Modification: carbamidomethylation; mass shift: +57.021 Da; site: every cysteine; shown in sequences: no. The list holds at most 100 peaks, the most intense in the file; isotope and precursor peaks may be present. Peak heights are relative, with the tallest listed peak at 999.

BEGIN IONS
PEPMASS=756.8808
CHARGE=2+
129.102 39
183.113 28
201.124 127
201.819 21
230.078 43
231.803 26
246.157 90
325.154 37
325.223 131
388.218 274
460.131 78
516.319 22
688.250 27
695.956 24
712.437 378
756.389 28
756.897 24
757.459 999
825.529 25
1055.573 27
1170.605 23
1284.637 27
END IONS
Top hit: EVNDDDIPVKPSGK 99%
Calculated monoisotopic mass: 1511.7468 Da; Error: +0.2 ppm; Bonds covered: 7 of 13; From protein: Survival of motor neuron-related-splicing factor 30 (LOC113508535, A0A7E5X4V4); Location: 305-318; Observed mass: 1511.747 Da; Residues whose order the peaks leave open: E1-V2, P8-V9, P11-K14
Matched peaks:
* 388.218 = y4
* 516.319 = y5
* 712.437 = y7
* 825.529 = y8
* 1055.573 = y10
* 1170.605 = y11
* 1284.637 = y12
* 688.250 = b6
* 129.102 = y1-H2O
* 325.154 = b3-H2O
* 201.124 = a2
* 230.078 = internal ND
* 325.223 = internal PVK
* 460.131 = internal NDDD

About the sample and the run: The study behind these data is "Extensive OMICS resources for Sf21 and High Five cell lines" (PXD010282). Species listed for the study: Spodoptera frugiperda and Trichoplusia ni. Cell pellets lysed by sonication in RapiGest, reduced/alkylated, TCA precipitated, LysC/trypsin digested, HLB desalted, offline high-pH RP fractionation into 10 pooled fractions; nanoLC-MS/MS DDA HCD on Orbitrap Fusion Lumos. Sample conditions: strain: High Five; material: cells; extract: tryptic peptides, high pH reversed-phase prefractionated; method: MaxQuant Andromeda peak list, HCD FTMS. Enzyme used for proteolysis: trypsin. Fragment peaks have been charge-reduced to 1+ wherever their charge could be determined.